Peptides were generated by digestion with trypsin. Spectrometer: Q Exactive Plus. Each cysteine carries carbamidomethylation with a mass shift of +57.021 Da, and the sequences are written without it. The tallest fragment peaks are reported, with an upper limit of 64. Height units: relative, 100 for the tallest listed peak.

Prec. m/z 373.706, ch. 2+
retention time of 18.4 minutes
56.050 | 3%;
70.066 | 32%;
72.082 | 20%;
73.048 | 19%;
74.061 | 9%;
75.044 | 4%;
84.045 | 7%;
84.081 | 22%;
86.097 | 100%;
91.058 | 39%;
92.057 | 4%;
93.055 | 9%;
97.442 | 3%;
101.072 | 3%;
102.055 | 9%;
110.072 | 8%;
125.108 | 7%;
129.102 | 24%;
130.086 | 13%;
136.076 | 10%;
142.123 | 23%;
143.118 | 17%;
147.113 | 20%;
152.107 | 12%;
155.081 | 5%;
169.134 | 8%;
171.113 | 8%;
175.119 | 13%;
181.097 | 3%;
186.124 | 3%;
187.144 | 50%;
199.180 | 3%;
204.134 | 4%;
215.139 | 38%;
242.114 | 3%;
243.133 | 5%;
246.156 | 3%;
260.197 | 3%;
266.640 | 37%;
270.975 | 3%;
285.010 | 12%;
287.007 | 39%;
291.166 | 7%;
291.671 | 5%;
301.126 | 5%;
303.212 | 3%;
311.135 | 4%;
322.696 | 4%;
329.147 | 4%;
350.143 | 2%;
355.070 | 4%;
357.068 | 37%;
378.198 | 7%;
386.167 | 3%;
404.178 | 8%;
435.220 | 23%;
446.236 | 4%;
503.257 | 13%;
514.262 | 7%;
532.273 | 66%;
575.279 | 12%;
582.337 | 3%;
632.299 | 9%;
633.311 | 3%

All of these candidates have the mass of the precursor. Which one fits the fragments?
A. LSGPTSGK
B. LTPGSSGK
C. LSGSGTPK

B
Matched b and y ions by option: 4 for A, 8 for B and 2 for C.

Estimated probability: 99%
Peak identities: 70.066 (Imm-P), 74.061 (Imm-T), 84.081 (Imm-K-17), 86.097 (Imm-L/I), 129.102 (y1-18), 130.086 (y1-17), 147.113 (y1), 155.081 (internal PG), 186.124 (y2-18), 187.144 (a2), 204.134 (y2), 215.139 (b2), 242.114 (internal PGS), 266.640 (y6(2+)), 291.166 (y3), 329.147 (internal PGSS), 378.198 (y4), 386.167 (internal PGSSG), 435.220 (y5), 514.262 (y6-18), 532.273 (y6)